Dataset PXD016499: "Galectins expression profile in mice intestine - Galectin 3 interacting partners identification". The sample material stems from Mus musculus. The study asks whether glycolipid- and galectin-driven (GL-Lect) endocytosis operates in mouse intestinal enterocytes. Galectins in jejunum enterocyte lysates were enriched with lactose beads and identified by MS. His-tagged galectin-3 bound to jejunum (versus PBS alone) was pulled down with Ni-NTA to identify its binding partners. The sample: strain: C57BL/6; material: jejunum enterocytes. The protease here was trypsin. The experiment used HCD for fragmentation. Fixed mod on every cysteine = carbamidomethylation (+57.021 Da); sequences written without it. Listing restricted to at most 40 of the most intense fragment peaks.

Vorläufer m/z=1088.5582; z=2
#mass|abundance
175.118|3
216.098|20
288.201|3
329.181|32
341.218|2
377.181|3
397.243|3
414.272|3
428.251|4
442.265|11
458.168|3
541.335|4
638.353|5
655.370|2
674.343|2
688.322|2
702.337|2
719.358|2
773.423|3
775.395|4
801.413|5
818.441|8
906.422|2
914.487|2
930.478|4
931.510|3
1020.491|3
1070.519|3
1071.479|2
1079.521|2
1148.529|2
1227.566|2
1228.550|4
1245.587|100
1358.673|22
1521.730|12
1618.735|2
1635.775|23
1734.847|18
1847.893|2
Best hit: TNLIVNYLPQNMTQEELR
Estimated probability: 0.99
PTMs: none; Formula: C94H154N26O31S; Calculated monoisotopic mass: 2175.0994 Da; Cleavages seen: 13 of 17; Source protein: ELAV-like protein 1 (Elavl1, P70372); Residues: 20-37; Precursor neutral mass: 2175.102 Da; Residues whose order the peaks leave open: T1-N2, Q10-N11, Q14-E16
Ion assignments: y10 1245.587, b3 329.181, y13 1635.775, y11 1358.673, b2 216.098, y14 1734.847, y12 1521.730, b4 442.265, b7 818.441, b6-NH3 638.353, b7-NH3 801.413, y10-NH3 1228.550, b5 541.335, y6 775.395, y1 175.118, a4 414.272, internal VNY 377.181, y2 288.201, b8 931.510, y7 906.422, b8-NH3 914.487, y9 1148.529, b6 655.370, y10-H2O 1227.566, y5 674.343, y13-NH3 1618.735, internal NLI 341.218